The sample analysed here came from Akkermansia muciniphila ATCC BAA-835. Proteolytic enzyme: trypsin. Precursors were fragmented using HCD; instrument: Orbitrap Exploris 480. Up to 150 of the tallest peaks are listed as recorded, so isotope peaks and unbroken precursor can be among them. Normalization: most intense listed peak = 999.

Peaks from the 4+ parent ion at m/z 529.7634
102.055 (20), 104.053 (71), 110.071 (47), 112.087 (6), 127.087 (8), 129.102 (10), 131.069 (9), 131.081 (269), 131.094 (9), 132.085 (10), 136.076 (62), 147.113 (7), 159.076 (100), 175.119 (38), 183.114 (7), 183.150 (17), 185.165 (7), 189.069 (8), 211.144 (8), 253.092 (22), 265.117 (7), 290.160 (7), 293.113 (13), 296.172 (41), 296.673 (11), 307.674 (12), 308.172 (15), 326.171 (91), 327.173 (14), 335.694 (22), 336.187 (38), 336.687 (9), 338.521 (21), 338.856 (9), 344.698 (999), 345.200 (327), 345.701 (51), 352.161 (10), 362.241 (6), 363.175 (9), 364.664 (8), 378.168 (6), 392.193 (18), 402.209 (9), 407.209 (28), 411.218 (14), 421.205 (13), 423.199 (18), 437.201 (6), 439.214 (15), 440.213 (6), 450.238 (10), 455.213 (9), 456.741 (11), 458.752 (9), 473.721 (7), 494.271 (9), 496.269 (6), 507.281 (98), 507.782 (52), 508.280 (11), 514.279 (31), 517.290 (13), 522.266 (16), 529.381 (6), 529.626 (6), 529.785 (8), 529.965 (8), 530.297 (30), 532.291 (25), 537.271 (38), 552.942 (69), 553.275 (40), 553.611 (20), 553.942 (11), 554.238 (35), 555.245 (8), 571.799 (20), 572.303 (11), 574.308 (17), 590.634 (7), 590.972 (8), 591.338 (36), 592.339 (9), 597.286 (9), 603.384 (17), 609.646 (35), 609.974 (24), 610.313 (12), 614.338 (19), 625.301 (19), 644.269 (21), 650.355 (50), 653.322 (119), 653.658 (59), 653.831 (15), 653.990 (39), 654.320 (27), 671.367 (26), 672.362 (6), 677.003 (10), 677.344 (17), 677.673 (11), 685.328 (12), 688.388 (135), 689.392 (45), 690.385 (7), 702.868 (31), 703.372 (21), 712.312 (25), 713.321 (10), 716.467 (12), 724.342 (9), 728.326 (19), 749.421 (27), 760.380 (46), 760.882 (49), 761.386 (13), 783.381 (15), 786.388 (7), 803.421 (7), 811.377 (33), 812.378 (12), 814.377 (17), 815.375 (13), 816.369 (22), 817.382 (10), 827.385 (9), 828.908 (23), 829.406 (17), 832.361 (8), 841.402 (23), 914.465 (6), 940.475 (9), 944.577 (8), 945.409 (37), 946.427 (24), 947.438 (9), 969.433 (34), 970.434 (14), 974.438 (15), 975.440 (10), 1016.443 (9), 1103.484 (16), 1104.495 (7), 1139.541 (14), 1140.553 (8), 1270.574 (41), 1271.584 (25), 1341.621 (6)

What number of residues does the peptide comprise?
It contains 18 residues.

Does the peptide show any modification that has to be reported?
No modifications to list.

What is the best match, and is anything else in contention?
SAMGLHDVYEPLDPPYRR
Certainty: 99%

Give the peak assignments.
m/z 175.119: y1
m/z 591.338: y4
m/z 296.172: y4(2+)
m/z 688.388: y5
m/z 344.698: y5(2+)
m/z 803.421: y6
m/z 402.209: y6(2+)
m/z 458.752: y7(2+)
m/z 507.281: y8(2+)
m/z 338.521: y8(3+)
m/z 571.799: y9(2+)
m/z 702.868: y11(2+)
m/z 760.380: y12(2+)
m/z 828.908: y13(2+)
m/z 552.942: y13(3+)
m/z 590.634: y14(3+)
m/z 609.646: y15(3+)
m/z 677.003: y17(3+)
m/z 159.076: b2
m/z 597.286: b6
m/z 712.312: b7
m/z 811.377: b8
m/z 974.438: b9
m/z 1103.484: b10
m/z 574.308: y4-NH3
m/z 671.367: y5-NH3
m/z 336.187: y5-NH3(2+)
m/z 786.388: y6-NH3
m/z 450.238: y7-NH3(2+)
m/z 131.081: a2
m/z 783.381: a8
m/z 183.150: PL-CO internal
m/z 189.069: MG internal
m/z 211.144: PL internal
m/z 253.092: HD internal
m/z 265.117: YE-CO internal
m/z 293.113: YE internal
m/z 308.172: GLH internal
m/z 326.171: PLD internal
m/z 352.161: HDV internal
m/z 378.168: DVY internal
m/z 423.199: GLHD internal
m/z 439.214: MGLH internal
m/z 455.213: EPLD internal
m/z 514.279: PPYR internal
m/z 102.055: imm. E
m/z 104.053: imm. M
m/z 110.071: imm. H
m/z 112.087: imm. R-NH3
m/z 136.076: imm. Y
m/z 132.085: a2 M+1
m/z 296.673: y4(2+) M+1
m/z 327.173: PLD internal M+1
m/z 336.687: y5-NH3(2+) M+1
m/z 338.856: y8(3+) M+1
m/z 345.200: y5(2+) M+1
m/z 345.701: y5(2+) M+2
m/z 440.213: MGLH internal M+1
m/z 507.782: y8(2+) M+1
m/z 508.280: y8(2+) M+2
m/z 553.275: y13(3+) M+1
m/z 553.611: y13(3+) M+2
m/z 553.942: y13(3+) M+3
m/z 572.303: y9(2+) M+1
m/z 590.972: y14(3+) M+1
m/z 592.339: y4 M+1
m/z 689.392: y5 M+1
m/z 703.372: y11(2+) M+1
m/z 713.321: b7 M+1
m/z 760.882: y12(2+) M+1
m/z 761.386: y12(2+) M+2
m/z 812.378: b8 M+1
m/z 829.406: y13(2+) M+1
m/z 975.440: b9 M+1
m/z 1104.495: b10 M+1

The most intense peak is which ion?
m/z 344.698 = y5(2+); the last 5 residues (PPYRR), charge 2+.

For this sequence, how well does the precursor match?
Since the calculated m/z is 529.7625, the error works out to +1.8 ppm.